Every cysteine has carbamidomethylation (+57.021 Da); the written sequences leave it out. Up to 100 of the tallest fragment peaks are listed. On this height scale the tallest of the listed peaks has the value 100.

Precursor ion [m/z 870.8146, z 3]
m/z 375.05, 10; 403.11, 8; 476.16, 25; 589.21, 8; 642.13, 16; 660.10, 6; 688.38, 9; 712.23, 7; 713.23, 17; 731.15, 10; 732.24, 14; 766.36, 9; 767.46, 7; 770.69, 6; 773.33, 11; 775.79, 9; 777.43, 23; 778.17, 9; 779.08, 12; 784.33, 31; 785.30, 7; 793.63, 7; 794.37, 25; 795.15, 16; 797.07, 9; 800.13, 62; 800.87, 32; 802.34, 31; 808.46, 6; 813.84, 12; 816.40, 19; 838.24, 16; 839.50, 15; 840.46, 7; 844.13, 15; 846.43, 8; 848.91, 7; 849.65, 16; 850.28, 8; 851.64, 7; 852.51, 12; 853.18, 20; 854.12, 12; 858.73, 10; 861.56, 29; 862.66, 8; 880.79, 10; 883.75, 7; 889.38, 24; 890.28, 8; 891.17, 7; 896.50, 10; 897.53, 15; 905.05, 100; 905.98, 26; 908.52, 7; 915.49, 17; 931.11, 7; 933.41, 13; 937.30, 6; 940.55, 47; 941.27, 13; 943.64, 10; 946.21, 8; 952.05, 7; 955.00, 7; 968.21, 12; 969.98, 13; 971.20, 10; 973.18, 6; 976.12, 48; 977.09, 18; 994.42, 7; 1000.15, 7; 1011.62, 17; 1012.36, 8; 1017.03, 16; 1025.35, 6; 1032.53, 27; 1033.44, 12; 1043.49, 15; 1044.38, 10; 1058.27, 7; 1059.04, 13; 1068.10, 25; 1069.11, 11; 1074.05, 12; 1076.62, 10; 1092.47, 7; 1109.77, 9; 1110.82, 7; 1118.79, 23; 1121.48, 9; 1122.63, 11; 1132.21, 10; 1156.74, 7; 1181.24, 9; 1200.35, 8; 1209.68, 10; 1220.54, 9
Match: TMATAALAASPAPVSNLQVQVLTSLR, 99%
Modifications: none
Precursor error: +0.3 ppm
Stretches of unproven order: T1-A6, P11-A12, P13-N16, L22-T23, S24-R26
Fragment assignments: 375.05 y3, 476.16 b5 or y4, 589.21 y5, 688.38 y6, 777.43 y14^2+, 784.33 b17^2+ or b9-18, 802.34 b9, 816.40 y7, 861.56 y16^2+, 889.38 b10, 890.28 b10 13C, 897.53 y8-18, 905.05 y17^2+, 915.49 y8, 940.55 y18^2+, 976.12 y19^2+, 1011.62 b21^2+, 1032.53 y20^2+, 1043.49 y9, 1044.38 y9 13C, 1059.04 b22-18^2+ or y21-18^2+, 1068.10 y21^2+ or b22^2+, 1118.79 b23^2+, 1156.74 y10

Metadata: The peptides come from proteins digested with trypsin. Fragmentation: CID. Fragment m/z values are accurate only to about 0.5.